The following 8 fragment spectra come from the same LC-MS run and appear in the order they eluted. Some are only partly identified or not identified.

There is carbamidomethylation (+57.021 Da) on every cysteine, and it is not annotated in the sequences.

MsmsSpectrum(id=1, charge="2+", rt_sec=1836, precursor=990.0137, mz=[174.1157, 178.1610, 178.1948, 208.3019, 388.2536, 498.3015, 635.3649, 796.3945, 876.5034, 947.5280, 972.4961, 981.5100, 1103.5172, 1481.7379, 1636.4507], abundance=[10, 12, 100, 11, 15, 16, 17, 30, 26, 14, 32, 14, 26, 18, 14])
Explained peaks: y4+ = 388.2536; y11+ = 1103.5172; y14+ = 1481.7379; b4+ = 498.3015; b5+ = 635.3649; b7+ = 876.5034; b8+ = 947.5280; b14++ = 796.3945; precursor-NH3++ = 981.5100
Possible peptides:
1) REIVHIQAGQCGNQIGAK (prob. 45%)
2) REIVHLQAGQCGNQIGAK (prob. 45%)
The sequence fits with Ile and with Leu.

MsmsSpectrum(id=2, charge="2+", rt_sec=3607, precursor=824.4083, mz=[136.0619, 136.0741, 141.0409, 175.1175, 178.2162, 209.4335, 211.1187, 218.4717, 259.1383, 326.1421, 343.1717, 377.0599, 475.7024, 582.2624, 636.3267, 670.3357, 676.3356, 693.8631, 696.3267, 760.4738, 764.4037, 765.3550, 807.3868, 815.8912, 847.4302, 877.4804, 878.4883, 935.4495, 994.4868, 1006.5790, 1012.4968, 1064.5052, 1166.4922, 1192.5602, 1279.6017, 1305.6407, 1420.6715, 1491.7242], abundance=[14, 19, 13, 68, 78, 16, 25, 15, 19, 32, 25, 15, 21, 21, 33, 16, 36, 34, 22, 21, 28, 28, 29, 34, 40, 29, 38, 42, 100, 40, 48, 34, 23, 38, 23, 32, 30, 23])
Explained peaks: y1+ = 175.1175; y6+ = 765.3550; y8+ = 935.4495; y9+ = 1064.5052; y10+ = 1192.5602; y11+ = 1305.6407; y12+ = 1420.6715; b3+ = 343.1717; b9+ = 1012.4968; y2-NH3+ = 259.1383; b2-NH3+ = 211.1187; b3-NH3+ = 326.1421; b6-NH3+ = 696.3267; b9-H2O+ = 994.4868; precursor-NH3++ = 815.8912
Possible peptides:
1) ARDIQEAVESCLTR (prob. 99%)

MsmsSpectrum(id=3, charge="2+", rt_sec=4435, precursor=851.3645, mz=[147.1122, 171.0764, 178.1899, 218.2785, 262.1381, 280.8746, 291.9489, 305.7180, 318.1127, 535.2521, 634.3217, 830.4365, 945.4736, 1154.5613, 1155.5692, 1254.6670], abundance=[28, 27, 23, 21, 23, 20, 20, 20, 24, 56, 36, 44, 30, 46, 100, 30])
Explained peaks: y1+ = 147.1122; y2+ = 262.1381; y4+ = 535.2521; y5+ = 634.3217; y7+ = 830.4365; y8+ = 945.4736
Possible peptides:
1) (pyro)-QEGTDNEDPVVCLDK (prob. 90%)

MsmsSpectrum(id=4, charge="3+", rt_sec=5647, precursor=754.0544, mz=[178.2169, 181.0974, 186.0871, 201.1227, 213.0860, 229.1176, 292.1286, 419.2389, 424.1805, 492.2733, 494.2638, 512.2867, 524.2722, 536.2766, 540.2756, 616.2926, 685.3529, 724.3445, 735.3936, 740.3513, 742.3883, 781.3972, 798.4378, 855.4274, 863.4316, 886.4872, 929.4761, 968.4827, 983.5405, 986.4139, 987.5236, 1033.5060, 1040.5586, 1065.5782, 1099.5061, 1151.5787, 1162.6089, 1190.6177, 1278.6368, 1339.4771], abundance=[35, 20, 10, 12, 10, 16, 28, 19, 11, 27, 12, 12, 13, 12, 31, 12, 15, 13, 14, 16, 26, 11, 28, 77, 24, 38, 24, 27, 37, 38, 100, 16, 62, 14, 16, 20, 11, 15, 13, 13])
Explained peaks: y8+ = 886.4872; y9+ = 983.5405; y9++ = 492.2733; y10+ = 1040.5586; b7+ = 685.3529; b8+ = 798.4378; b9+ = 929.4761
Possible peptides:
1) GSKSPDLLMYQGPPDTAEIIK (prob. 90%)

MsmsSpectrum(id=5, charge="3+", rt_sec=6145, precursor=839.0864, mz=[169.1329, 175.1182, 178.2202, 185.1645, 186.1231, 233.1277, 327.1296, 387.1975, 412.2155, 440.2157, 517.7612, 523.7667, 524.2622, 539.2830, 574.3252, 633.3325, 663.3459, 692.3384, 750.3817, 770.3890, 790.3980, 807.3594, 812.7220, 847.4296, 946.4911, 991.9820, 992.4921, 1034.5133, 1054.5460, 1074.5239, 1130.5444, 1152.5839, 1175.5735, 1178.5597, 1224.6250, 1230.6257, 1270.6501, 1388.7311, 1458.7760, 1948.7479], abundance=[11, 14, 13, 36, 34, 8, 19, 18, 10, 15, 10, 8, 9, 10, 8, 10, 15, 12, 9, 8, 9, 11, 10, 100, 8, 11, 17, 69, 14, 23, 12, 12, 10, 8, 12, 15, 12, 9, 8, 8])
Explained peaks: y1+ = 175.1182; y5+ = 663.3459; y6+ = 750.3817; y7+ = 847.4296; y8+ = 946.4911; y10+ = 1175.5735; b3+ = 327.1296; b4+ = 440.2157; b5+ = 539.2830
Possible peptides:
1) DPNIVIAKMDATANDVPSPYEVR (prob. 90%)

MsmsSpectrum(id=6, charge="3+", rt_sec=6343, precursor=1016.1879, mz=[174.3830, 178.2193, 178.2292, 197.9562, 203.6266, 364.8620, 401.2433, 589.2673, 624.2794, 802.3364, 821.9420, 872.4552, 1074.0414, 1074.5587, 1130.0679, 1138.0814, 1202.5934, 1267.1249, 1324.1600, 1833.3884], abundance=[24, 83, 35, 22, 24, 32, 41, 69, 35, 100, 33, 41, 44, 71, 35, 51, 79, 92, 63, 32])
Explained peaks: y16++ = 872.4552; y19++ = 1074.0414; y20++ = 1138.0814; y21++ = 1202.5934; y22++ = 1267.1249; b4+ = 401.2433
Possible peptides:
1) ISSLLEEQFQQGKLLACIASRPGQCGR (prob. 60%)

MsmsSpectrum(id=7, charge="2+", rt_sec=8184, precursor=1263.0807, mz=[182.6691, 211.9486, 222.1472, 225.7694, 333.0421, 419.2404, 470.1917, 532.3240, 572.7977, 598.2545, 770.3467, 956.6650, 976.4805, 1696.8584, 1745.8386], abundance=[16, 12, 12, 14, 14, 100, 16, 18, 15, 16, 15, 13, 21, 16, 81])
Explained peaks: y3+ = 419.2404; y4+ = 532.3240; y7+ = 976.4805; y14+ = 1745.8386; int PEEN = 470.1917
Possible peptides:
1) (pyro)-QAPEENQPTNESLQEEWIPFR (prob. 60%)

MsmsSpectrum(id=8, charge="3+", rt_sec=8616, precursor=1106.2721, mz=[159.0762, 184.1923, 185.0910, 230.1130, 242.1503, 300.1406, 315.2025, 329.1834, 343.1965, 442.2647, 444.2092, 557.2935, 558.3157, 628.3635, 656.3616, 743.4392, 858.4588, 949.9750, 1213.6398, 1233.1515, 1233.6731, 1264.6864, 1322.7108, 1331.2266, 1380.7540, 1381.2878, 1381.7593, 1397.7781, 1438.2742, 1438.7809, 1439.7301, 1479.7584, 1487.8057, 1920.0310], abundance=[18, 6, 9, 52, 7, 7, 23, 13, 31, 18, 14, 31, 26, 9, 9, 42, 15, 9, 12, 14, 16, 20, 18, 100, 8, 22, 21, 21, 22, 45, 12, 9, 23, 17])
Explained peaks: y6+ = 558.3157; y8+ = 743.4392; y9+ = 858.4588; y13+ = 1213.6398; y15+ = 1397.7781; y25++ = 1233.1515; y27++ = 1331.2266; y28++ = 1380.7540; y29++ = 1438.2742; y30++ = 1487.8057; b2+ = 159.0762; b3+ = 230.1130; b4+ = 343.1965; b5+ = 442.2647; b6+ = 557.2935; b7+ = 656.3616; b19+ = 1920.0310; y5-H2O++ = 242.1503; y27-NH3++ = 1322.7108; a4+ = 315.2025; a7+ = 628.3635; y29++ M+1 = 1438.7809
Possible peptides:
1) TGAIVDVPVGEELLGRVVDALGNAIDGKGPIGSK (prob. 90%)

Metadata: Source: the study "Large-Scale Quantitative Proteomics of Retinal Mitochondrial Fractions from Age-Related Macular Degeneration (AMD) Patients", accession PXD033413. Sample species: Homo sapiens. Enzymatic digestion was performed using trypsin. The peptides were measured on Orbitrap Fusion Lumos.